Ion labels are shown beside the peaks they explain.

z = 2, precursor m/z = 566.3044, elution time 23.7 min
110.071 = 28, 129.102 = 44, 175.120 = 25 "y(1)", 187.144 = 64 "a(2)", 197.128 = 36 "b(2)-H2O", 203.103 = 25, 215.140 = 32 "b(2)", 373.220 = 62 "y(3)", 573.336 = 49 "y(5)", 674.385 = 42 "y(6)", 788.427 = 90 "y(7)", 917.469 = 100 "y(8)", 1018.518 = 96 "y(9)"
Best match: ITENTSIPTR [0.99]
PTMs: none | Calculated mass: 1130.5932 Da | Precursor error: +1.0 ppm | Cleavages seen: 7 of 9 | Protein's organism: Homo sapiens

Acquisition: Taxonomy: Homo sapiens. Sample conditions: strain: HEK293; material: immunoprecipitated FLAG-DVL3 gel band from cells; genotype: FLAG-DVL3 overexpression; extract: in-gel trypsin/chymotrypsin digest, unenriched; method: nanoLC-MS/MS DDA HCD, 65 min gradient. Protease used: trypsin. Fragmentation: HCD.